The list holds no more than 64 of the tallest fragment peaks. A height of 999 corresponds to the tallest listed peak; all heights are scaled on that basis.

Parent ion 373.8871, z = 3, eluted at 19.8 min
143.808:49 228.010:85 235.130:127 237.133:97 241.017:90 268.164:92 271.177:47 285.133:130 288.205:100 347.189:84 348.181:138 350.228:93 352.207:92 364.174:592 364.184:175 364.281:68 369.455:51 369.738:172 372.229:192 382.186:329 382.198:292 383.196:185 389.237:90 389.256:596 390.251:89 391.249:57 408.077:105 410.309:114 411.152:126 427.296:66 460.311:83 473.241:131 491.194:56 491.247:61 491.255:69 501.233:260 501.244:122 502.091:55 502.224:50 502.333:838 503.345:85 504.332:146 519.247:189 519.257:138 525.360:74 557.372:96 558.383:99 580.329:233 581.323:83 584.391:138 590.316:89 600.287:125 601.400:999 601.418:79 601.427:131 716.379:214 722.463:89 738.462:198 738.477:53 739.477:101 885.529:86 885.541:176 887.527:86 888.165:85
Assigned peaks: y2 288.205, y3 389.256, y4 502.333, y5 601.400, y6 738.462, y6 2+ 369.738, y7 885.529, b3 382.186, b4 519.247, y2-NH3 271.177, y3-NH3 372.229, b3-H2O 364.174, b4-H2O 501.233, a4 491.255, int HV 237.133, int FH 285.133
Top hit: HPFHVITLR
Confidence: 0.99
Competing matches: nothing close
PTMs: none
Mass error: +4.1 ppm
Matched intensity: 49%
Cleavages seen: 6 of 8
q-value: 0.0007
Protein: Mitochondrial carrier homolog 2 (Mtch2, Q791V5)
Order taken from the database: H1-P2, L8-R9

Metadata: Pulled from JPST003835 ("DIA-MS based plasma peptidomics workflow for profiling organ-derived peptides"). The biological material was derived from Mus musculus. Experimental condition: material: liver; extract: endogenous peptide extract. The peptides were not produced by a protease digestion step. Spectrometer: timsTOF HT.